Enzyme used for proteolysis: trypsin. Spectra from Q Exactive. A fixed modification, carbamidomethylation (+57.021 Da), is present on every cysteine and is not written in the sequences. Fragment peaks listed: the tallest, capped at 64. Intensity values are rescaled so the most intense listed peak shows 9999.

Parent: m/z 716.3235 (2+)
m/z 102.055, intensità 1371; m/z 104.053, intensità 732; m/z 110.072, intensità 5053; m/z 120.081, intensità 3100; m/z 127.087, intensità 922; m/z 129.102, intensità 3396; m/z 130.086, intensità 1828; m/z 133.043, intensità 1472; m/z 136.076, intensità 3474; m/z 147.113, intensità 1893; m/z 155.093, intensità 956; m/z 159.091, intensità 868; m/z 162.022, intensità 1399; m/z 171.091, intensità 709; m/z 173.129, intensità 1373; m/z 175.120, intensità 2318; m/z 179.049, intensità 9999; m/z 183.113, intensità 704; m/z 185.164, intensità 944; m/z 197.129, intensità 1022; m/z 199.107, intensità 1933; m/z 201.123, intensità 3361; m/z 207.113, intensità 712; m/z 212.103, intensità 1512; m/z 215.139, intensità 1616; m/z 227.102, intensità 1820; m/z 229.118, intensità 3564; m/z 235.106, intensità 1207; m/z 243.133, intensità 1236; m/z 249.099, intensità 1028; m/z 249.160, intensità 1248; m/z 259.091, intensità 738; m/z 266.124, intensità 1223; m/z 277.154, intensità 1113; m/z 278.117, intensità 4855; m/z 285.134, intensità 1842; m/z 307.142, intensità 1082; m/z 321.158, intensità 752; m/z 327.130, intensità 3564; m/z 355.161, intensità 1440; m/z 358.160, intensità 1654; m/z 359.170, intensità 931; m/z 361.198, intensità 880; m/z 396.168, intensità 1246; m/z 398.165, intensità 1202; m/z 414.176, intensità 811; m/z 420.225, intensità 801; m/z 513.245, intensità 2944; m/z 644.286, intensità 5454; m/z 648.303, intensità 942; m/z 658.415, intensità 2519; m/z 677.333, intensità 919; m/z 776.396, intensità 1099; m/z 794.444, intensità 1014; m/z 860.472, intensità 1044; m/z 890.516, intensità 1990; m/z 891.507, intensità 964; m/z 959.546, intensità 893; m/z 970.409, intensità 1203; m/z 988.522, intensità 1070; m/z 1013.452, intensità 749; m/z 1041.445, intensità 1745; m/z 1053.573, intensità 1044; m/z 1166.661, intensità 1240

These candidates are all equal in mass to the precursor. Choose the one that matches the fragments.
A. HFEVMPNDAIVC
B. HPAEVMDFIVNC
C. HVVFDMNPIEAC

Option A.

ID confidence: almost certain, 99%
Fragment ions: immonium E = 102.055, immonium M = 104.053, immonium H = 110.072, immonium F = 120.081, immonium C(cam) = 133.043, y1 = 179.049, y2 = 278.117, b2 = 285.134, PND internal = 327.130, b3-H2O = 396.168, PNDA internal = 398.165, b3 = 414.176, b4 = 513.245, b5 = 644.286, b8 = 970.409, a9 = 1013.452, b9 = 1041.445